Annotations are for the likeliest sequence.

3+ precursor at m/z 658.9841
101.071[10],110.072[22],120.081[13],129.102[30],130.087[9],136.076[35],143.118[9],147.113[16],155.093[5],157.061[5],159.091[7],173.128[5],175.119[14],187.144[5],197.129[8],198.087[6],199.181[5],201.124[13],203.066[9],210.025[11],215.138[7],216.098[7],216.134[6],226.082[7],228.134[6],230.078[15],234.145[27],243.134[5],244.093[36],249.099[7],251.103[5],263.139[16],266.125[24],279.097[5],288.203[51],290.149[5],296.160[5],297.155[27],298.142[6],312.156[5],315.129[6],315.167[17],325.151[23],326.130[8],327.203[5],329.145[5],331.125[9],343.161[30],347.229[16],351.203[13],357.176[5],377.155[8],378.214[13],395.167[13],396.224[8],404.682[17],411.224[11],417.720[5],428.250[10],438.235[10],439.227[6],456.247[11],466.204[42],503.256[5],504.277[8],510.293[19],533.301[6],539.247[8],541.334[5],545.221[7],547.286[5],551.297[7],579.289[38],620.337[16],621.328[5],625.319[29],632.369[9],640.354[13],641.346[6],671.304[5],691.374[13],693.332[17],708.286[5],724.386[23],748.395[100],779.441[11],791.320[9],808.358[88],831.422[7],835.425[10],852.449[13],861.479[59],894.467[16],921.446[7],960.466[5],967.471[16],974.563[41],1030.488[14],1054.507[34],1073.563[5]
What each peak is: y_1 +K 147.113, y_2 +S 234.145, y_3 +L 347.229, y_4 +Y 510.293, y_5 +D 625.319, y_6 +V 724.386, y_7 +Q 852.449, y_8 +D 967.471, y_9 +S 1054.507, b_2 +HQ 266.125, b_3 +E 395.167, b_3++ 198.087, b_4 +A 466.204, b_5 +L 579.289, b_5++ 290.149, b_6 +N 693.332, b_7 +D 808.358, b_7++ 404.682, b_8 +L 921.446, y_1-H2O 129.102, y_1-NH3 130.087, y_2-H2O 216.134, y_7-NH3 835.425, y_7-H2O++ 417.720, b_2-NH3 249.099, b_3-H2O 377.155, a_5 551.297, QEA internal 329.145, SDQ internal 331.125, imm Q 101.071, imm H 110.072, imm Y 136.076
Peptide: HQEALNDLSDQVDYLSK, 99%
Modifications: none
Molecular formula: C84H131N23O32
Error: -1.3 ppm
Intensity explained: 41%
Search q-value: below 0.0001
Observed mass: 1973.930 Da
Residues whose order the peaks leave open: H1-Q2
Probable co-eluting peptide: EGGVLLGASSLTGR/2 at m/z 658.86, with y_1 175.119, b_3 244.093, b_4 343.161, b_5 456.247, y_5 533.301, y_6 620.337, y_7 691.374, y_8 748.395, y_9 861.479, y_10 974.563

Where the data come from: Sample from Dreissena rostriformis bugensis. Sample conditions: material: digestive gland. Cleavage enzyme: trypsin. Measurements were performed with Q Exactive HF-X as the instrument.